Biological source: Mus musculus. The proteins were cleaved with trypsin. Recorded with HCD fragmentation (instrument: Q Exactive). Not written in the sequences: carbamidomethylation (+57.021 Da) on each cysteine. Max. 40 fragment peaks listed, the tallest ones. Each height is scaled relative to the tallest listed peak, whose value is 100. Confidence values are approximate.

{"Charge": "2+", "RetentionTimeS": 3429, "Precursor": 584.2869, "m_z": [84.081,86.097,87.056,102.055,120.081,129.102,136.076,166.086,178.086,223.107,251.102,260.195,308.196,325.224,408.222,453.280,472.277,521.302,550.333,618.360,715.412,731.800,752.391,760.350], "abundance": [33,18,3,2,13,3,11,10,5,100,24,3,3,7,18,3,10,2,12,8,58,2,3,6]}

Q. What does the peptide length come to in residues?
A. It contains 9 residues.

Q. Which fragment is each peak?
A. 86.097 [immonium L/I], 120.081 [immonium F], 136.076 [immonium Y], 166.086 [y1], 223.107 [a2], 251.102 [b2], 308.196 [int. PPL], 408.222 [y2], 453.280 [int. PLK(gg)], 521.302 [y3], 550.333 [int. PPLK(gg)], 618.360 [y4], 715.412 [y5], 760.350 [b7]

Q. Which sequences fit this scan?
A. SYSDPPLK(gg)F
Est. probability: 99%